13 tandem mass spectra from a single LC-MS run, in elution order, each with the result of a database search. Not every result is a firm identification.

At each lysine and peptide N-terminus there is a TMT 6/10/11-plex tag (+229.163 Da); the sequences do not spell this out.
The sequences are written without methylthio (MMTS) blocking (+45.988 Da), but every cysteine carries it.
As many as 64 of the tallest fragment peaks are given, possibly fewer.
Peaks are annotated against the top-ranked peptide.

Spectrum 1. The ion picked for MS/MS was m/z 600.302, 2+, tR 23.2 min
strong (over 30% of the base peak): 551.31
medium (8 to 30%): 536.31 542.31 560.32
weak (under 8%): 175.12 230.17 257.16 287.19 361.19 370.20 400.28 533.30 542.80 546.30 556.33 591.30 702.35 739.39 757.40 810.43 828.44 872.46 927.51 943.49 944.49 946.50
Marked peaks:
y1 175.12
y5 546.30
b1 287.19
b2 400.28
y2-NH3 257.16
y7-H3PO4 702.35
b4-H3PO4 556.33
b6-H3PO4 757.40
b7-H3PO4 828.44
b8-H3PO4 927.51
prec-H3PO4 2+ 551.31
prec-H2O 2+ 591.30
intact tag 230.17
Ranking:
1) GLSS[+79.9663]NSAVR, probability 50%
2) GLS[+79.9663]SNSAVR, probability 45%
Positional isomers that this scan does not fully resolve.

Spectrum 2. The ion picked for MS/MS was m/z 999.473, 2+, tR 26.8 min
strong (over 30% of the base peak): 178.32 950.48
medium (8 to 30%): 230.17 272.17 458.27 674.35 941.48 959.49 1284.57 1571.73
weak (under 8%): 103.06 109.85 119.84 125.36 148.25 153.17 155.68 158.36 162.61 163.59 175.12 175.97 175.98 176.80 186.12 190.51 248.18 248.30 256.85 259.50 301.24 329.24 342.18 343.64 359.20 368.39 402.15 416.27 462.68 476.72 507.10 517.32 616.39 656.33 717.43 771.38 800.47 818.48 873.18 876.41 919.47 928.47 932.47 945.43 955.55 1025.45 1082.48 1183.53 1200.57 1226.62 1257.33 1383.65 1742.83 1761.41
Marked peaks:
y1 175.12
y3 359.20
y4 458.27
y6 674.35
y8 876.41
b1 329.24
b2 416.27
b3 517.32
b4 616.39
b5 717.43
b6 818.48
b7 955.55
y3-NH3 342.18
y6-H2O 656.33
y9-H3PO4 945.43
y10-H3PO4 1082.48
y11-H3PO4 1183.53
y12-H3PO4 1284.57
y13-H3PO4 1383.65
y15-H3PO4 1571.73
b6-H2O 800.47
b10-H3PO4 1226.62
b13-H3PO4 2+ 771.38
a1 301.24
prec-H3PO4 2+ 950.48
intact tag 230.17
Ranking:
1) VSTVTTHS[+79.9663]SDSEVPSR, probability 95%
Mods: phosphorylation on S8; Matched intensity: 60%; Stretches of unproven order: S9-D10, S11-E12, P14-S15

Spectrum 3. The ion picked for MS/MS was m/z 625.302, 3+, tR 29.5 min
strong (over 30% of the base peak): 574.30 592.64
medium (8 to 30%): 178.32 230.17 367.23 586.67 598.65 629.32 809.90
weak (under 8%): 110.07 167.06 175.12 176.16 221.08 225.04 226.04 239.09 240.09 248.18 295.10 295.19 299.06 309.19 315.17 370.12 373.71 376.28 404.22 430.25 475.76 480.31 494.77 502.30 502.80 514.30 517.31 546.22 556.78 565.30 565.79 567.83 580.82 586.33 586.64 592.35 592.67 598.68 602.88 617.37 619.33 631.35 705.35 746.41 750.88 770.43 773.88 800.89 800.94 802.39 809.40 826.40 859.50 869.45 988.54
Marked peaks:
y1 175.12
y3 404.22
y4 517.31
y5 631.35
y7 2+ 475.76
b1 367.23
b2 514.30
b3 629.32
b3 2+ 315.17
y6-NH3 770.43
y9-H3PO4 2+ 574.30
y11-H3PO4 2+ 705.35
b5-H3PO4 826.40
b10-H3PO4 2+ 750.88
prec-H3PO4 3+ 592.64
imm(H) 110.07
intact tag 230.17
Ranking:
1) HFDQS[+79.9663]YRNIQTR, probability 99%
Mods: phosphorylation on S5; Matched intensity: 53%; Stretches of unproven order: Q4-S5, Y6-R7, Q10-T11

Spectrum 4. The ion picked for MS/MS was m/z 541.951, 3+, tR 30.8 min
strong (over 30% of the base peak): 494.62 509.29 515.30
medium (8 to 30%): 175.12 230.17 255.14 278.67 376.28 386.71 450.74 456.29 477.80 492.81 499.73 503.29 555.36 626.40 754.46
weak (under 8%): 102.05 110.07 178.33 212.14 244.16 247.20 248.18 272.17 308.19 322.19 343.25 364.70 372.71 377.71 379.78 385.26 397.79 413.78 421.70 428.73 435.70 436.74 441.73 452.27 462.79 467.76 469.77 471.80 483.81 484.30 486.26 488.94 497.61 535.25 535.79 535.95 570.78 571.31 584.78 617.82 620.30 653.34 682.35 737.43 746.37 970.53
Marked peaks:
y1 175.12
y2 272.17
y3 385.26
y4 456.29
y5 555.36
y6 626.40
y7 754.46
y9 970.53
b2 2+ 244.16
b5 2+ 435.70
b6 2+ 499.73
b7 2+ 535.25
b8 2+ 584.78
b9 2+ 620.30
y2-NH3 255.14
y7-NH3 737.43
b3-H3PO4 2+ 278.67
b4-H3PO4 2+ 322.19
b5-H3PO4 2+ 386.71
b6-H3PO4 2+ 450.74
b7-H3PO4 2+ 486.26
b8-H3PO4 2+ 535.79
b9-H3PO4 2+ 571.31
prec-H3PO4 3+ 509.29
prec-H2O 3+ 535.95
imm(E) 102.05
intact tag 230.17
Ranking:
1) RTS[+79.9663]SEQAVALPR, probability 90%
2) RT[+79.9663]SSEQAVALPR, probability 5%
Positional isomers that this scan does not fully resolve.
Mods: phosphorylation on S3; Matched intensity: 57%; Stretches of unproven order: R1-T2, S4-E5

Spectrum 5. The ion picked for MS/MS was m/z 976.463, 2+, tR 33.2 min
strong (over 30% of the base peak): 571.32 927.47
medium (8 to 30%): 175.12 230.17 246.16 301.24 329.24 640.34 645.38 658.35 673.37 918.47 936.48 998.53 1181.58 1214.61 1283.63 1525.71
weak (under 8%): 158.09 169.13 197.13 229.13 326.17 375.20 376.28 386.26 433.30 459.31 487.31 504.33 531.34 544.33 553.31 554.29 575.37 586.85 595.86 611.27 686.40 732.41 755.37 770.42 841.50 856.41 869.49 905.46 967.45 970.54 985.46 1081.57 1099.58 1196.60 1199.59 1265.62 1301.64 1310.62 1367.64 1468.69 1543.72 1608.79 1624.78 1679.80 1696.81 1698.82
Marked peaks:
y1 175.12
y2 246.16
y3 375.20
y5 571.32
b1 329.24
b2 386.26
b3 487.31
b4 544.33
b5 673.37
b6 770.42
b7 869.49
b8 998.53
b9 1099.58
b10 1214.61
y1-NH3 158.09
y2-NH3 229.13
y5-H2O 553.31
y5-NH3 554.29
y6-H3PO4 640.34
y7-H3PO4 755.37
y8-H3PO4 856.41
y9-H3PO4 985.46
y11-H3PO4 1181.58
y12-H3PO4 1310.62
y13-H3PO4 1367.64
y14-H3PO4 1468.69
y15-H3PO4 1525.71
b9-H2O 1081.57
b10-H2O 1196.60
b11-H3PO4 1283.63
b14-H3PO4 1608.79
a1 301.24
a3 459.31
a5 645.38
a7 841.50
a8 970.54
prec-H3PO4 2+ 927.47
prec-H2O 2+ 967.45
int(PV-CO) 169.13
int(PV) 197.13
int(EPV) 326.17
intact tag 230.17
Ranking:
1) VGTGEPVETDS[+79.9663]PVEAR, probability 99%
Mods: phosphorylation on S11; Matched intensity: 79%; Stretches of unproven order: P12-V13

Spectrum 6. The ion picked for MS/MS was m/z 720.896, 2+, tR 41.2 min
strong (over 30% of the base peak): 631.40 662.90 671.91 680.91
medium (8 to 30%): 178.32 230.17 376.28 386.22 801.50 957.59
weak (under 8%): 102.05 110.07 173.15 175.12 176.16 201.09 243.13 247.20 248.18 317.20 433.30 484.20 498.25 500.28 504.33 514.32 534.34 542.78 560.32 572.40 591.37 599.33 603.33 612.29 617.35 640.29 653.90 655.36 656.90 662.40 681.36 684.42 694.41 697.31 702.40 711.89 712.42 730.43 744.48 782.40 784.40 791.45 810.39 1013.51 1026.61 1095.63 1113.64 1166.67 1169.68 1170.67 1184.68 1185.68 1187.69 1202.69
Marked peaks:
y1 376.28
y2 433.30
y3 534.34
y4 631.40
y5 744.48
y6 801.50
y8 957.59
b1 317.20
b2 484.20
b4 640.29
b5 697.31
b6 810.39
y9-H3PO4 1026.61
b2-H3PO4 386.22
b5-H3PO4 599.33
b6-H3PO4 712.42
a4 612.29
a6 782.40
prec-H3PO4 2+ 671.91
prec-H2O 2+ 711.89
intact tag 230.17
Ranking:
1) SS[+79.9663]GVGLPTGK, probability 98%
Mods: phosphorylation on S2; Matched intensity: 50%; Stretches of unproven order: G3-V4

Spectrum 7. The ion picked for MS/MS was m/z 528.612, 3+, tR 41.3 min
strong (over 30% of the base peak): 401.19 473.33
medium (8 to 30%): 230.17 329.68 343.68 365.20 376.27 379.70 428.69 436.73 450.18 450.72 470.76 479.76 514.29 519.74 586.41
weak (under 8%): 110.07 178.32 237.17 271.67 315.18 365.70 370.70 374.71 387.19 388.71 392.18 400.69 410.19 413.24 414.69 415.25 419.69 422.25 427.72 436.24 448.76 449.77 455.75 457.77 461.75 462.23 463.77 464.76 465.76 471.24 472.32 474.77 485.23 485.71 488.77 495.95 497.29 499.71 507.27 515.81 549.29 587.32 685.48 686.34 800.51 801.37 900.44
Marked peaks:
y1 376.27
y2 473.33
y2 2+ 237.17
y3 586.41
y4 685.48
y5 800.51
b5 2+ 450.18
b6 2+ 499.71
b3-H3PO4 549.29
b4-H3PO4 686.34
b4-H3PO4 2+ 343.68
b5-H3PO4 801.37
b5-H3PO4 2+ 401.19
b6-H3PO4 900.44
b6-H3PO4 2+ 450.72
b7-H3PO4 2+ 507.27
prec-H3PO4 3+ 495.95
imm(H) 110.07
intact tag 230.17
Ranking:
1) S[+79.9663]YSHDVLPK, probability 55%
2) SYS[+79.9663]HDVLPK, probability 45%
Positional isomers that this scan does not fully resolve.

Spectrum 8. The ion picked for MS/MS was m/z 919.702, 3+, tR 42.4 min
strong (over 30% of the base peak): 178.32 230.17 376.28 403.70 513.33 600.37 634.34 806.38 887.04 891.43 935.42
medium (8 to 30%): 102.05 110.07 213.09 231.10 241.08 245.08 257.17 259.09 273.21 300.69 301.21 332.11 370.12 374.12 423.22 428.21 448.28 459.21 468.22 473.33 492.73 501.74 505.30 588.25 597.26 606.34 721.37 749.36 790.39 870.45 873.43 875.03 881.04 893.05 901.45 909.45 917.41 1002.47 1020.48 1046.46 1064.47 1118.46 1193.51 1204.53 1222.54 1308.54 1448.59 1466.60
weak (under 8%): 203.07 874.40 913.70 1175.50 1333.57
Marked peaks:
y1 376.28
y2 513.33
y2 2+ 257.17
y3 600.37
y3 2+ 300.69
y4 749.36
y5 806.38
y5 2+ 403.70
y6 935.42
y6 2+ 468.22
y7 1064.47
y8 1193.51
y8 2+ 597.26
y9 1308.54
b1 301.21
b2 448.28
b3 505.30
b4 634.34
b5 721.37
b8 1118.46
y6-H2O 917.41
y6-H2O 2+ 459.21
y7-H2O 1046.46
y8-H2O 1175.50
y8-H2O 2+ 588.25
b6-H3PO4 790.39
b7-H3PO4 891.43
b8-H3PO4 1020.48
b10-H3PO4 1222.54
b12-H3PO4 1466.60
a1 273.21
a4 606.34
prec-H3PO4 3+ 887.04
prec-H2O 3+ 913.70
int(SD) 203.07
int(TE-H2O) 213.09
int(TE) 231.10
int(EE-H2O) 241.08
int(DE) 245.08
int(EE) 259.09
int(ESD) 332.11
int(EDE) 374.12
imm(E) 102.05
imm(H) 110.07
intact tag 230.17
Ranking:
1) AFGESS[+79.9663]TESDEDEEEGCSHK, probability 50%
2) AFGESSTES[+79.9663]DEDEEEGCSHK, probability 35%
3) AFGESST[+79.9663]ESDEDEEEGCSHK, probability 10%
Positional isomers that this scan does not fully resolve.

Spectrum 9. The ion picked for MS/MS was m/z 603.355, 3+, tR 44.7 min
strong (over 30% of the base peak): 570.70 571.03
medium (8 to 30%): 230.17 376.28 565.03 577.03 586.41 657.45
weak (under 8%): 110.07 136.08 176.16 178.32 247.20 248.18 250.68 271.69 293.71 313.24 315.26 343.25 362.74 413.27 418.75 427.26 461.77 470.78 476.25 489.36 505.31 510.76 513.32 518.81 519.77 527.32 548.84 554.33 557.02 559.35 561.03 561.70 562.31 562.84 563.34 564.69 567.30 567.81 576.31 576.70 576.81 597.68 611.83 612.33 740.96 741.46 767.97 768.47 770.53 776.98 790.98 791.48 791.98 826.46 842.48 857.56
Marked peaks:
y1 376.28
y2 489.36
y3 586.41
y3 2+ 293.71
y4 657.45
y5 770.53
y6 857.56
b2 2+ 271.69
b5 2+ 476.25
b6 2+ 519.77
b7 2+ 576.31
b8 2+ 611.83
b4-H3PO4 2+ 362.74
b5-H3PO4 2+ 427.26
b6-H3PO4 2+ 470.78
b6-H2O 2+ 510.76
b7-H3PO4 2+ 527.32
b7-H2O 2+ 567.30
b8-H3PO4 2+ 562.84
prec-H3PO4 3+ 570.70
prec-NH3 3+ 597.68
intact tag 230.17
b7-H2O 2+ isotope 567.81
b7 2+ isotope 576.81
b8 2+ isotope 612.33
Ranking:
1) RRLS[+79.9663]ESLAPIK, probability 99%
Mods: phosphorylation on S4; Matched intensity: 44%; Stretches of unproven order: R1-R2, L3-E5

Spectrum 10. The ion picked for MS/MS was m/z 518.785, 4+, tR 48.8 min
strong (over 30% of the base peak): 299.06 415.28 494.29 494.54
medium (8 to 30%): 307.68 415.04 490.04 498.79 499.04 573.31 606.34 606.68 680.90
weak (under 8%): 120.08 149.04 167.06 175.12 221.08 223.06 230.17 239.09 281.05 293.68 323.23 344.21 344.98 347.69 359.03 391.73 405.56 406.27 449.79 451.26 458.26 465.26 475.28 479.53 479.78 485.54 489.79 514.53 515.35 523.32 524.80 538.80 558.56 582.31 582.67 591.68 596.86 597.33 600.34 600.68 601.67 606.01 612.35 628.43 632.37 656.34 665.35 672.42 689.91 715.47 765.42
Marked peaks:
y1 175.12
y3 2+ 323.23
y5 2+ 415.28
b1 344.21
b2 458.26
b3 2+ 307.68
b5 2+ 391.73
b6 2+ 465.26
b7 2+ 538.80
y2-NH3 515.35
y3-NH3 628.43
y4-NH3 715.47
y5-H2O 2+ 406.27
y6-H3PO4 2+ 449.79
y7-H3PO4 2+ 523.32
y8-H3PO4 2+ 596.86
y9-H3PO4 2+ 632.37
y10-H3PO4 2+ 680.90
b3-NH3 597.33
b4-NH3 2+ 347.69
b5-NH3 765.42
b8-H3PO4 2+ 573.31
b10-H3PO4 2+ 665.35
prec-H3PO4 4+ 494.29
prec-NH3 4+ 514.53
imm(F) 120.08
intact tag 230.17
prec-H3PO4 4+ isotope 494.54
Ranking:
1) NNRPAFFS[+79.9663]PSLKR, probability 98%
Mods: phosphorylation on S8; Matched intensity: 61%; Stretches of unproven order: P4-A5, P9-S10, L11-K12

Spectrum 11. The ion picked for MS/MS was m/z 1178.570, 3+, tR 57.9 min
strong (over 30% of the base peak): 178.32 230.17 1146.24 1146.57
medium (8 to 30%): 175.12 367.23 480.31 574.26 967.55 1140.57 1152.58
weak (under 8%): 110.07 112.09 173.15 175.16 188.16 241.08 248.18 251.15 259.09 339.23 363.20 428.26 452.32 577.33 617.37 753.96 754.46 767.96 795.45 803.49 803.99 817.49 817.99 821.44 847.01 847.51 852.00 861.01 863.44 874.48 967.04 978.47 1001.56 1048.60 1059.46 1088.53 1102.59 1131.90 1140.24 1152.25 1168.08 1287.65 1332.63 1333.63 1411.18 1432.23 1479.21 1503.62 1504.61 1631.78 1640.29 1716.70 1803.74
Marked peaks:
y1 175.12
y4 574.26
b6 1048.60
b8 2+ 767.96
b9 2+ 817.49
b10 2+ 861.01
b12 2+ 967.04
y13-H3PO4 1503.62
b10-H2O 2+ 852.00
b13-H3PO4 2+ 1001.56
imm(H) 110.07
imm(R-NH3) 112.09
intact tag 230.17
b9 2+ isotope 817.99
b12 2+ isotope 967.55
y13-H3PO4 isotope 1504.61
Ranking:
1) SGTSEKKEVSPDS[+79.9663]SEAEELSDCLHR, probability 55%
2) SGTSEKKEVSPDSSEAEELS[+79.9663]DCLHR, probability 25%
3) SGTSEKKEVSPDSS[+79.9663]EAEELSDCLHR, probability 5%
Positional isomers that this scan does not fully resolve.

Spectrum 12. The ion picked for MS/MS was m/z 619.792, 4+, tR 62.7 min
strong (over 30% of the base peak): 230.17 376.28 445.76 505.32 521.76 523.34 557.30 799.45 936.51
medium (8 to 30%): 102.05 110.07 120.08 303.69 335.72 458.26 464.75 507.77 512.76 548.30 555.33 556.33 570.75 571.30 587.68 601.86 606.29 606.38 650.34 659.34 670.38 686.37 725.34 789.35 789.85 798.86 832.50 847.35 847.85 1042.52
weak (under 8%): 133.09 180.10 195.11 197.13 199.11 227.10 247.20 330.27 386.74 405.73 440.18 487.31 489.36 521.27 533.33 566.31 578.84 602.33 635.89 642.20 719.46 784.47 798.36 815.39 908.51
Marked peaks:
y1 376.28
y2 523.34
y3 670.38
b2 458.26
b4 686.37
b5 799.45
b6 936.51
b12 2+ 847.35
y3-CH4SO 606.38
y4-CH4SO 719.46
b10-H3PO4 2+ 659.34
b12-H3PO4 2+ 798.36
a6 908.51
imm(E) 102.05
imm(H) 110.07
imm(F) 120.08
intact tag 230.17
b12-H3PO4 2+ isotope 798.86
b12 2+ isotope 847.85
Ranking:
1) NNVEIHPTS[+79.9663]NCEIM[+15.9949]FK, probability 65%
2) NNVEIHPT[+79.9663]SNCEIM[+15.9949]FK, probability 35%
Positional isomers that this scan does not fully resolve.

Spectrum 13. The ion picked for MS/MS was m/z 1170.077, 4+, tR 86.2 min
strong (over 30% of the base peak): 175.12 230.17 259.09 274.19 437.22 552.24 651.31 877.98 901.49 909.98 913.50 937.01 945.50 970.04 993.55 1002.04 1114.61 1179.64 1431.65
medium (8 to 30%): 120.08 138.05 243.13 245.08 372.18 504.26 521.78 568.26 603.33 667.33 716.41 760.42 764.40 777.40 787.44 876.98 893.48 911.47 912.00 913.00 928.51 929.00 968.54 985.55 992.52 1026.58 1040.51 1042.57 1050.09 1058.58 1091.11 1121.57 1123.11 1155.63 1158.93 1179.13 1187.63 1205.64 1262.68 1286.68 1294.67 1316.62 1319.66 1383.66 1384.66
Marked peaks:
y1 175.12
y2 274.19
y4 568.26
y5 667.33
b5 760.42
b10 2+ 787.44
b12 2+ 901.49
b13 2+ 937.01
b14 2+ 993.55
b15 2+ 1050.09
b16 2+ 1114.61
b17 2+ 1179.13
y4-CH4SO 504.26
y5-CH4SO 603.33
y6-CH4SO 716.41
y8-CH4SO 992.52
y9-CH4SO 1121.57
y11-CH4SO 1383.66
int(EEL) 372.18
imm(F) 120.08
intact tag 230.17
b17 2+ isotope 1179.64
y11-CH4SO isotope 1384.66
Ranking:
1) MLGQTPTKEELDAIIEEVDEDGSGTIDFEEFLVM[+15.9949]M[+15.9949]VR, probability 90%
Mods: oxidation on M34 and oxidation on M35; Matched intensity: 38%; Stretches of unproven order: M1-T5, P6-E10, L11-D12, V18-L32

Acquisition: Sample organism: Mus musculus. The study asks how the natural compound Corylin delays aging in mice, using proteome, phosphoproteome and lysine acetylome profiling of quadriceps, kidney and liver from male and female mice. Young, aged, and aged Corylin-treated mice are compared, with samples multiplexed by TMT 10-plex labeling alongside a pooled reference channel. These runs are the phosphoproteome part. Sample details: strain: C57BL/6J; material: quadriceps muscle; extract: TiO2 phosphopeptide enrichment (acetyl-lysine flow-through); sex: female; mixed groups: young, aged, aged + Corylin, pooled reference. Digestion: trypsin. Instrument for these spectra: Orbitrap Fusion Lumos.